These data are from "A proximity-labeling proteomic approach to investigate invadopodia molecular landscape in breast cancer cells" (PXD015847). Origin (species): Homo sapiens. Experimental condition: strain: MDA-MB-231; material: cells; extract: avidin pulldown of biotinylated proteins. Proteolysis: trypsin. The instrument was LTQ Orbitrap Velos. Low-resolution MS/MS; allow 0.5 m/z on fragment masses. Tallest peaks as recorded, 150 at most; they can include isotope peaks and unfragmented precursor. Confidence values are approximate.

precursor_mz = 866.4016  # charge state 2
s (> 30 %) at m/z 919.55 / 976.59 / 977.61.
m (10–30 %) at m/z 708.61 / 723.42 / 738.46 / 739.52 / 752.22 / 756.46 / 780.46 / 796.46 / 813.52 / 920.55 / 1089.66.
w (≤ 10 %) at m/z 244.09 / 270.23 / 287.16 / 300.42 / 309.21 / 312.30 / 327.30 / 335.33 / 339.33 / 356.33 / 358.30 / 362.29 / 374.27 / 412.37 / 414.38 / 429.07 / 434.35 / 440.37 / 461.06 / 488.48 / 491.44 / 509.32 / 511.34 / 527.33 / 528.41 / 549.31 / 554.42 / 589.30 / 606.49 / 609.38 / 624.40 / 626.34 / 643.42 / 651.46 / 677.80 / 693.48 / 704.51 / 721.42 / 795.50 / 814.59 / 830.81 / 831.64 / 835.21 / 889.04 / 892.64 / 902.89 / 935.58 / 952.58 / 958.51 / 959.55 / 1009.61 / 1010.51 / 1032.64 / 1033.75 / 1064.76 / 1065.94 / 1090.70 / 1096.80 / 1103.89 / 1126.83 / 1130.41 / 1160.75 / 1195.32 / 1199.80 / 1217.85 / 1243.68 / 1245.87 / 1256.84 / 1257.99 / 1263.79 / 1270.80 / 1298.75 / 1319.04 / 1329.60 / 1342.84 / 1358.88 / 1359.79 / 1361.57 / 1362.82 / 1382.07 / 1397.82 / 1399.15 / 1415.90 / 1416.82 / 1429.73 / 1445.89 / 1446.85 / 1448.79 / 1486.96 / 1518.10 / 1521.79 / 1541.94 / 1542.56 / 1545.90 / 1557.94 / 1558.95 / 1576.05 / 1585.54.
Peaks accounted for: 414.38 b4; 434.35 y3; 440.37 y7(2+); 589.30 y4-NH3; 606.49 y4; 609.38 y10(2+); 626.34 b6-NH3; 643.42 b6; 693.48 y5; 708.61 y12(2+); 738.46 b7-H2O; 739.52 b7-NH3; 752.22 y13(2+); 756.46 b7; 780.46 y6; 935.58 b9-NH3; 958.51 y8-H2O; 976.59 y8; 977.61 y8+i; 1089.66 y9; 1090.70 y9+i; 1415.90 y12; 1416.82 y12+i
First choice: NDSPTQIPVSSD(+57.02)VC(+57.02)R (70%); or other (30%)